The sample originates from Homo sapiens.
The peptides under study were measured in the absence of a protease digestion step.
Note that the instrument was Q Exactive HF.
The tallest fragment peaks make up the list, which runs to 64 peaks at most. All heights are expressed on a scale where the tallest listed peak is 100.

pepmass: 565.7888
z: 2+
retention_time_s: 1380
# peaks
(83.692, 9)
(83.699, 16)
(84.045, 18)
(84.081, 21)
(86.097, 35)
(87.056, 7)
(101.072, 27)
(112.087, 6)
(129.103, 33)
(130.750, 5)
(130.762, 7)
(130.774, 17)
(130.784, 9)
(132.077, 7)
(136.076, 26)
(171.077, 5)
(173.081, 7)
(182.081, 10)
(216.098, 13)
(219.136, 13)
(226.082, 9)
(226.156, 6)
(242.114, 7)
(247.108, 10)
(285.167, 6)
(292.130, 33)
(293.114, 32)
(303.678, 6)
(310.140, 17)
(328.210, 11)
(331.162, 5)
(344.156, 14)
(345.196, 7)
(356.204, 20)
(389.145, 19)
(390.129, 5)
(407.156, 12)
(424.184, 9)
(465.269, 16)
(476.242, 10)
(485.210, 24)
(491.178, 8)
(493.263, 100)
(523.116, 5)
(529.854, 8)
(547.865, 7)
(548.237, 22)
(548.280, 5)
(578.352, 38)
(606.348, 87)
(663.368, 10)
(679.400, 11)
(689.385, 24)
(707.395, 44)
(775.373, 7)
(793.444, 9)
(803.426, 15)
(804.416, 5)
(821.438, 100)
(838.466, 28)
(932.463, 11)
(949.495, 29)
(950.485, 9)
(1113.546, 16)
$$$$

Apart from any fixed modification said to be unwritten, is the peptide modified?
No, none to report.

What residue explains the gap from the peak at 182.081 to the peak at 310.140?
The gap comes to 128.059. The residue that fits is glutamine (Q), residue mass 128.059.

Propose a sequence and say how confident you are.
RQAHLTNQY
Confidence: 0.99

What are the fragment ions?
821.438 b7, 493.263 b4, 606.348 b5, 707.395 b6, 578.352 a5, 86.097 imm(L/I), 292.130 y2-H2O, 293.114 y2-NH3, 949.495 b8, 101.072 imm(Q), 136.076 imm(Y), 689.385 b6-H2O, 356.204 b3, 84.045 imm(Q-NH3), 310.140 y2, 465.269 a4, 803.426 b7-H2O, 344.156 internal-TNQ, 216.098 internal-TN, 407.156 y3-NH3, 328.210 a3, 679.400 a6, 932.463 b8-NH3, 476.242 b4-NH3, 182.081 y1, 793.444 a7, 424.184 y3, 775.373 y6, 87.056 imm(N), 345.196 b6-H2O^2, 285.167 b2, 303.678 b5^2, 112.087 imm(R-NH3), 804.416 b7-NH3

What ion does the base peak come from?
m/z 821.438 is due to b7, that is, the first 7 residues (RQAHLTN), charge 1+.

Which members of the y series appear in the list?
y1, y2, y3 and y6.